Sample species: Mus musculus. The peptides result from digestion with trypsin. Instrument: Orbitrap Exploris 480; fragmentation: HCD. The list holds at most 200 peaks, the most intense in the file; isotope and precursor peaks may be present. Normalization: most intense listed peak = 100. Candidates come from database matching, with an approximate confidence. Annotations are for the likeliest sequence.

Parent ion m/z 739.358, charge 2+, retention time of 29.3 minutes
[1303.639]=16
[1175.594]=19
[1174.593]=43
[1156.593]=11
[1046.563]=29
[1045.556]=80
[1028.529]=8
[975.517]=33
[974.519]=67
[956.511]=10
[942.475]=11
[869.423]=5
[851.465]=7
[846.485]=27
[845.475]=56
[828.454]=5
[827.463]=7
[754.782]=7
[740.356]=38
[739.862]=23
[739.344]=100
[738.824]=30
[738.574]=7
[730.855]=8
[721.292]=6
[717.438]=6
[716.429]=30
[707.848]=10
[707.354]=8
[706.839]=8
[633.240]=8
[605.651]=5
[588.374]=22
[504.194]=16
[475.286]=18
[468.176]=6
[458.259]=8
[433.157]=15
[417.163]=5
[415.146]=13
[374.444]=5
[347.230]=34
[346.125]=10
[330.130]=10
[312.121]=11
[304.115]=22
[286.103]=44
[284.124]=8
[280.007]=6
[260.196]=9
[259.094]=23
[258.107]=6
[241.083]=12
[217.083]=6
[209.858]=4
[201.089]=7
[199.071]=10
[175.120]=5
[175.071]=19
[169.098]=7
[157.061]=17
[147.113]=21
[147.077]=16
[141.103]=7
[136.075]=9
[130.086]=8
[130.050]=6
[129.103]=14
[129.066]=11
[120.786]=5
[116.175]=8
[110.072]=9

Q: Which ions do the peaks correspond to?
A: 1045.556 y9, 974.519 y8, 845.475 y7, 286.103 b3-H2O, 1174.593 y10, 347.230 y3, 975.517 y8 13C, 716.429 y6, 1046.563 y9 13C, 846.485 y7 13C, 259.094 EE internal, 304.115 b3, 588.374 y5, 147.113 y1, 175.071 b2, 1175.594 y10 13C, 475.286 y4, 157.061 b2-H2O, 147.077 a2, 1303.639 y11, 504.194 b5, 433.157 b4, 129.103 y1-H2O, 415.146 b4-H2O, 241.083 EE-H2O internal, 312.121 EEA-H2O internal, 1156.593 y10-H2O, 346.125 SEE internal, 199.071 SE-H2O internal, 956.511 y8-H2O, 330.130 EEA internal, 260.196 y2, 633.240 b6, 130.086 y1-NH3, 458.259 y4-NH3, 1028.529 y9-NH3, 827.463 y7-H2O, 201.089 EA internal, 217.083 SE internal, 258.107 EQ internal, 717.438 y6 13C, 828.454 y7-NH3, 417.163 SEEA internal

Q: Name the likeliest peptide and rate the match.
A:
1. SSEEAEEQLQSLK (confidence 99%)

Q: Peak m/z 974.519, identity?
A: m/z 974.519: y8, the last 8 residues (EEQLQSLK), charge 1+.